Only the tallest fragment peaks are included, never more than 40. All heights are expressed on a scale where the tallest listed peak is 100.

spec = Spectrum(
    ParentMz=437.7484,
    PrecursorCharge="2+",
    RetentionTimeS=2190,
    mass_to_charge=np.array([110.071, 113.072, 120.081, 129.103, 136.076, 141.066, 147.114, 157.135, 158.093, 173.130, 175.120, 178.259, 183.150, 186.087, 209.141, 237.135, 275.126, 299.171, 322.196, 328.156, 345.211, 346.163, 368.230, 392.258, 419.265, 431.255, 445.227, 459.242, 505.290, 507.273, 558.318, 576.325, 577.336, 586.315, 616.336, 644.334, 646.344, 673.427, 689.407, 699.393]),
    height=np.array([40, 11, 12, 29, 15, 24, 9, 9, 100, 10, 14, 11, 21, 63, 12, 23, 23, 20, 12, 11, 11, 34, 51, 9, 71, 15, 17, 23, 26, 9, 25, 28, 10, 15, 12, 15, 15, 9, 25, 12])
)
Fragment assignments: y3 +HVL at 368.230 | y4 +H at 505.290 | y5 +A at 576.325 | y6 +L at 689.407 | y6²⁺ at 345.211 | b2 +NA at 186.087 | b3 +L at 299.171 | b5 +AH at 507.273 | b6 +H at 644.334 | a2 at 158.093 | a6 at 616.336 | internal HV-CO at 209.141 | internal HV at 237.135 | internal HH at 275.126 | internal AHH at 346.163 | Imm-H at 110.071
Best hit: NALAHHVL (near certain, 99%)
Intensity explained: 55%
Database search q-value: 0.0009
Protein match: Mitochondrial enolase superfamily member 1 (ENOSF1, Q7L5Y1)
Position in protein: 70-77
Residues whose order the peaks leave open: N1-A2, V7-L8

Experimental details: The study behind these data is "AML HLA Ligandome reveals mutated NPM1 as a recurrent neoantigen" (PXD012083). Organism of origin: Homo sapiens. Conditions of this sample: clinical group: acute myeloid leukemia; extract: HLA-bound peptides (immunoprecipitation). These are peptides measured without any protease digest. The fragments were produced by HCD.